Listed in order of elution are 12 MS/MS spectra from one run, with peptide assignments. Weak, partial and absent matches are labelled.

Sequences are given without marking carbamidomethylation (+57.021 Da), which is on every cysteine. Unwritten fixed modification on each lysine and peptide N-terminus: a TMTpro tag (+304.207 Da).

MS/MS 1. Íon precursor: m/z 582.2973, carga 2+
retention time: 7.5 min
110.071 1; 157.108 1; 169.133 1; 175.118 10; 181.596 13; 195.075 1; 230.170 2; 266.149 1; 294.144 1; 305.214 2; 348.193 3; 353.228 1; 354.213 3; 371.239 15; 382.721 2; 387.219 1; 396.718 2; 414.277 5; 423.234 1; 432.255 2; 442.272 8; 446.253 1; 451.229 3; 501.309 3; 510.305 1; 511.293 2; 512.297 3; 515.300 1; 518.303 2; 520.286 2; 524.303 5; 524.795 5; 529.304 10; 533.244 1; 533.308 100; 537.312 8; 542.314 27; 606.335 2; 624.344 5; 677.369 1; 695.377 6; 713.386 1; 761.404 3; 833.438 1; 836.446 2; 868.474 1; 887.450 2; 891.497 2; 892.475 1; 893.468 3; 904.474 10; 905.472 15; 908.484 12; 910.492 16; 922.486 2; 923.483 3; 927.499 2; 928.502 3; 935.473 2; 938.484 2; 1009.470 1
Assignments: 533.308 precursor-H3PO4²⁺ | 371.239 y3 | 175.118 y1 | 529.304 b2 | 442.272 b1 | 537.312 y5-H3PO4 | 695.377 b4-H3PO4 | 414.277 a1 | 624.344 y6-H3PO4 | 348.193 b4-H3PO4²⁺ | 354.213 y3-NH3 | 501.309 a2 | 305.214 intact tag | 891.497 b6-H3PO4 | 511.293 b2-H2O | 396.718 b5-H3PO4²⁺ | 110.071 immonium H | 157.108 y1-H2O | 446.253 b6-H3PO4²⁺ | 353.228 y3-H2O
Call: HSPS[Phospho]PVR (prob. 70%); or something else (prob. 30%)

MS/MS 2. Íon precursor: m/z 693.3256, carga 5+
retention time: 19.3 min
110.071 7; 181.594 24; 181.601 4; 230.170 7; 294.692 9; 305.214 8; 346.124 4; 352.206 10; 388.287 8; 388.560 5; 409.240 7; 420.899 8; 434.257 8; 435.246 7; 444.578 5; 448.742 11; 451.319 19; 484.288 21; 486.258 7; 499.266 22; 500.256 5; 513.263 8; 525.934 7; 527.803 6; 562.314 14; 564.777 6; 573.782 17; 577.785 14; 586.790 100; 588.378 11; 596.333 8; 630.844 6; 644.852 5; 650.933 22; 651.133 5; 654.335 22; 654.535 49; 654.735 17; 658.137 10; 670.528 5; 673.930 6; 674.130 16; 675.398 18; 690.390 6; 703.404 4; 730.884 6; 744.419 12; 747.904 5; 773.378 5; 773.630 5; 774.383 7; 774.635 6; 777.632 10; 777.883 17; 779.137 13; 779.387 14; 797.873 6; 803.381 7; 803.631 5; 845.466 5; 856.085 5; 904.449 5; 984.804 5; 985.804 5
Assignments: -
Call: unassigned

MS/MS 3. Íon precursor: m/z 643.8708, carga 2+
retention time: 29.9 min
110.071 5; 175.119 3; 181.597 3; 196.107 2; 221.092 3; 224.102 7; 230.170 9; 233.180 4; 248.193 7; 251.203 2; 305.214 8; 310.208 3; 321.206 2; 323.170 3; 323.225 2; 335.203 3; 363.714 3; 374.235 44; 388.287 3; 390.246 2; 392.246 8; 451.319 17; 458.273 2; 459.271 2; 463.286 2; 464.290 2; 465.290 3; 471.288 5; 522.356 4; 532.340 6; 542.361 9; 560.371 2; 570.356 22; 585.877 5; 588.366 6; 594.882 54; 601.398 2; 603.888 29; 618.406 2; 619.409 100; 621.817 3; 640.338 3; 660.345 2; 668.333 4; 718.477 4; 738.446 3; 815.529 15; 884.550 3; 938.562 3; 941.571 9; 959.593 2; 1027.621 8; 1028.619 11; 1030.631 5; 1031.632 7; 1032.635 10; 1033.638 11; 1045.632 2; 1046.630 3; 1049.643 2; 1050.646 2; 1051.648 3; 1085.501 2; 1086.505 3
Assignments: -
Call: no peptide assigned

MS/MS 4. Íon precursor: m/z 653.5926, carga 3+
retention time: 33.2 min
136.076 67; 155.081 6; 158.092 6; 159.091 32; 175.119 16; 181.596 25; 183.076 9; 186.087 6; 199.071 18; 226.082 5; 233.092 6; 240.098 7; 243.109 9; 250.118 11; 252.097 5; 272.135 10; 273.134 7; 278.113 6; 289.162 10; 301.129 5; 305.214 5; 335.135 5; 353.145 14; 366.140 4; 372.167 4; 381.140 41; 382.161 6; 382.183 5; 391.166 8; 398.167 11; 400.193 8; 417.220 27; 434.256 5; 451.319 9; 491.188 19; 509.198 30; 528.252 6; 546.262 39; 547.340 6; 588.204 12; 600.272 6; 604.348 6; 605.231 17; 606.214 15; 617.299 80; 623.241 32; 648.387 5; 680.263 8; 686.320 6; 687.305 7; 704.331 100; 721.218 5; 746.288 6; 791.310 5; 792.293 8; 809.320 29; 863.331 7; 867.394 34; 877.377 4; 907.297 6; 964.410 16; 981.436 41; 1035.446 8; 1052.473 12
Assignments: -
Call: unassigned

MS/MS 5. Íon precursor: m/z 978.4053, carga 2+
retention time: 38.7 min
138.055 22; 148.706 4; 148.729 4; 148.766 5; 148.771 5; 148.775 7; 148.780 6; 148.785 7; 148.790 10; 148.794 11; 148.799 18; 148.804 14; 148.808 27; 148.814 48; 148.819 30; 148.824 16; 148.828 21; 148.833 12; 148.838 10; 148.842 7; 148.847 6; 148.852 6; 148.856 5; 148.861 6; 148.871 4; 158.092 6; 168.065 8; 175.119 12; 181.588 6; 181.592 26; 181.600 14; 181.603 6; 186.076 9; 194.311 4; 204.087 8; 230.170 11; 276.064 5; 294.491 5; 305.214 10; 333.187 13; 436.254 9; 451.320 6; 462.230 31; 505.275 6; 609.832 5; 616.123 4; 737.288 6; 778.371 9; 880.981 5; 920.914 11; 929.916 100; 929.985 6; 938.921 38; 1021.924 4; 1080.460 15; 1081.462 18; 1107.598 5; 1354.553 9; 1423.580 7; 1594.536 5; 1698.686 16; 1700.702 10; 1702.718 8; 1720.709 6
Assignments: 462.230 y4 | 1081.462 y9 M+1 | 1080.460 y9 | 333.187 y3 | 175.119 y1 | 305.214 intact tag | 778.371 b5-H3PO4 | 436.254 b1 | 737.288 y6 | 158.092 y1-NH3 | 505.275 b2-H3PO4
Call: MS[Phospho]GTDLTECDEASR (prob. 70%); or MSGT[Phospho]DLTECDEASR (prob. 20%)
These differ only in where the modification sits.
From protein: Regulator of G-protein signaling 3 (Rgs3, Q9DC04)
Species: Mus musculus

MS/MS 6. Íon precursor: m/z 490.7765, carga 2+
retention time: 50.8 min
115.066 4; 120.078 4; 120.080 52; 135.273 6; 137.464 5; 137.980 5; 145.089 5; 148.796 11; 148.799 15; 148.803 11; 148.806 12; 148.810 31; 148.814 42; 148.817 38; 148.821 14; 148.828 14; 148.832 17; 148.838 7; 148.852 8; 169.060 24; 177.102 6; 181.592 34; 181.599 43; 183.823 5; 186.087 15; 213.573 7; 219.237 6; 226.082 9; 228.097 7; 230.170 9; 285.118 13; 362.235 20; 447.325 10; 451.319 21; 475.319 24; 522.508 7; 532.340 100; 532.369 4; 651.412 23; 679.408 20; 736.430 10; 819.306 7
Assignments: -
Call: no peptide assigned

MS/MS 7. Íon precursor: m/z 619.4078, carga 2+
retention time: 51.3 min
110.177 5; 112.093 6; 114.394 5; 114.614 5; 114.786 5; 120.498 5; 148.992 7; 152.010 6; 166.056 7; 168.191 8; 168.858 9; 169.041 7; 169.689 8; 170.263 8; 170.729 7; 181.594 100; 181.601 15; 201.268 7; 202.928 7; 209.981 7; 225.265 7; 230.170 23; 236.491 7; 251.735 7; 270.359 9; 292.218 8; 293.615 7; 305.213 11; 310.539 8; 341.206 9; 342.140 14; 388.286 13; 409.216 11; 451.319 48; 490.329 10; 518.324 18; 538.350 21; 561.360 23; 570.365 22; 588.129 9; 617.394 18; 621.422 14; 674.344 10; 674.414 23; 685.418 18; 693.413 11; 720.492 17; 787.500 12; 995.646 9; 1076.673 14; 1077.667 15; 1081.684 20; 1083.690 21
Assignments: 451.319 y1 | 674.414 b5 | 518.324 b3 | 617.394 b4 | 720.492 y4 | 621.422 y3 | 787.500 b6 | 305.213 intact tag | 490.329 a3
Call: GGVVGIK (prob. 50%); or something else (prob. 50%)

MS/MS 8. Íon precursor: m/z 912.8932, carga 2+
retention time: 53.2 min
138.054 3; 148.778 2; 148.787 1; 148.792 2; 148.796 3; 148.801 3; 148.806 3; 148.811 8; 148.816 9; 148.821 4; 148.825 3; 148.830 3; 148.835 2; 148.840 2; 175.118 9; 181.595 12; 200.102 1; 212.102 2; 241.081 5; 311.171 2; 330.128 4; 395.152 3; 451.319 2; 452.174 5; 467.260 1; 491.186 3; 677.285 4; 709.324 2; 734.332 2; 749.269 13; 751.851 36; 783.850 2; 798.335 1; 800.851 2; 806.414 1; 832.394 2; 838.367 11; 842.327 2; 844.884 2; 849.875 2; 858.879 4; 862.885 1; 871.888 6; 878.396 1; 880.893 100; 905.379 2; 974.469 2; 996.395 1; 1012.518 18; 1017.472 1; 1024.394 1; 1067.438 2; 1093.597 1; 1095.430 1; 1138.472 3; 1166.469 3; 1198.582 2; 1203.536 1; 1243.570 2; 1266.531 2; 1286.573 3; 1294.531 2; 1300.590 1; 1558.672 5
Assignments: -
Call: unknown

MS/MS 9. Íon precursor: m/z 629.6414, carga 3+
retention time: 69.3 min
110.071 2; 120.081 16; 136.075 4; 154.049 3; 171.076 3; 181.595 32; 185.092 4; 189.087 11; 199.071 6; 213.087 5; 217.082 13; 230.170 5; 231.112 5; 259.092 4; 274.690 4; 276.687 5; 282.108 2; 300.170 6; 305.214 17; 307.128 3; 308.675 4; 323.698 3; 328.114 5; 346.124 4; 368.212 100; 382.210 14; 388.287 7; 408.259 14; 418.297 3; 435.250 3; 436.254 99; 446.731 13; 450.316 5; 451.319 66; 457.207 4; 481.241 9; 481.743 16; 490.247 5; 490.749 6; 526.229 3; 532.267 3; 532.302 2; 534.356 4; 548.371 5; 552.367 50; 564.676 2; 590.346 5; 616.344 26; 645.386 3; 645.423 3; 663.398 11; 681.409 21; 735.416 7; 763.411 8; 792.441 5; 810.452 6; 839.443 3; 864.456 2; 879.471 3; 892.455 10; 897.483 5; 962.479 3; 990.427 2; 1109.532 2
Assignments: 436.254 b1 | 451.319 y1 | 552.367 y2 | 616.344 b3-H3PO4 | 681.409 y3 | 305.214 intact tag | 120.081 immonium F | 408.259 a1 | 217.082 int. ES | 189.087 int. ES-CO | 663.398 y3-H2O | 892.455 b5-H3PO4 | 763.411 b4-H3PO4 | 199.071 int. ES-H2O | 810.452 y4 | 897.483 y5 | 328.114 int. ESE-H2O | 792.441 y4-H2O | 276.687 y2²⁺ | 259.092 int. EE | 346.124 int. ESE | 534.356 y2-H2O | 879.471 y5-H2O | 990.427 b5
Call: MPT[Phospho]FESEETK (prob. 99%)
Mods: phosphorylation on T3
Elemental formula: C67[13C]14H130N13[15N]4O29PS
Calculated mass: 1885.9030 Da
From protein: Striatin-3 (Strn3, Q9ERG2)
Species: Mus musculus

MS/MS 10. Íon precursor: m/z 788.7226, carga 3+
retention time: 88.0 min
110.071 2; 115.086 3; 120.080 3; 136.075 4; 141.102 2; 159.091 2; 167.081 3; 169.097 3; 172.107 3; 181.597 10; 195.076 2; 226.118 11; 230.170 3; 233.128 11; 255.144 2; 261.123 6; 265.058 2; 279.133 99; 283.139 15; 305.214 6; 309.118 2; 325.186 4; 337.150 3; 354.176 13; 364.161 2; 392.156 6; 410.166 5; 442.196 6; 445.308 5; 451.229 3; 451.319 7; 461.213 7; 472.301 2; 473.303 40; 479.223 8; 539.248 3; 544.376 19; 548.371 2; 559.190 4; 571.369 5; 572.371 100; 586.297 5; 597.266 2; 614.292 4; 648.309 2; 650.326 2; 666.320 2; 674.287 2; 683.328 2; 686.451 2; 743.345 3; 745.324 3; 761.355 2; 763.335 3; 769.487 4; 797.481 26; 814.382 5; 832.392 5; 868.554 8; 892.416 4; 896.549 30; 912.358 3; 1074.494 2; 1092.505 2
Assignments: -
Call: no confident match

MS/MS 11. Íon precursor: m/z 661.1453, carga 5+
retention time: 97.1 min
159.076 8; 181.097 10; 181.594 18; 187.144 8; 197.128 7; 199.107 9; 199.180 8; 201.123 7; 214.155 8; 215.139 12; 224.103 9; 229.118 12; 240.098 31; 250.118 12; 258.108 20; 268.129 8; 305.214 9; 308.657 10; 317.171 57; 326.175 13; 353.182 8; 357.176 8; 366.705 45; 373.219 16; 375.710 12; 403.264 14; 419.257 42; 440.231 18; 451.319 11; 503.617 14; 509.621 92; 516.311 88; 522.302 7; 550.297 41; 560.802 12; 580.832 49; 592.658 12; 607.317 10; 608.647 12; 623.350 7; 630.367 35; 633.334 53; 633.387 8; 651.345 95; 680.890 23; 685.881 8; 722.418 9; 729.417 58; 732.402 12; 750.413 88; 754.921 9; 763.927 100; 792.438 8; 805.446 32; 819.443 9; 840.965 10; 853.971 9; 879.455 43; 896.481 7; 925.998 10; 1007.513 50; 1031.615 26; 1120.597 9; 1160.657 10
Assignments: -
Call: no confident match

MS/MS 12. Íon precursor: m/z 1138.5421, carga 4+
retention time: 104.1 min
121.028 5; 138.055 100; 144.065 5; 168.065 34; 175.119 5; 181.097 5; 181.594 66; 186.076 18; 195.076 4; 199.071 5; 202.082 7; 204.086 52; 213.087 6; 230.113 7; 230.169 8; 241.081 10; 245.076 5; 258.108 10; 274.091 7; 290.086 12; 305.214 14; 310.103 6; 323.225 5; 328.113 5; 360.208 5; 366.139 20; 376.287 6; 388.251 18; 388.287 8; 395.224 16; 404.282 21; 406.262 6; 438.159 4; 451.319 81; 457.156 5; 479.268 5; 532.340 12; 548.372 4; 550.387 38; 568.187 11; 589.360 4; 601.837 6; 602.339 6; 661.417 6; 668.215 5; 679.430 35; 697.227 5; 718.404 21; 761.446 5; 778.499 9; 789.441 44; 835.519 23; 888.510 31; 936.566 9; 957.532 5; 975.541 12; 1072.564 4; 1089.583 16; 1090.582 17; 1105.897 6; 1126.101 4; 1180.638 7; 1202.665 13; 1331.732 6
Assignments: -
Call: no reliable match

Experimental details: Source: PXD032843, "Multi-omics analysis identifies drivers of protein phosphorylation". Taxonomy: Mus musculus. Peptides were generated by digestion with trypsin. The experiment used HCD for fragmentation.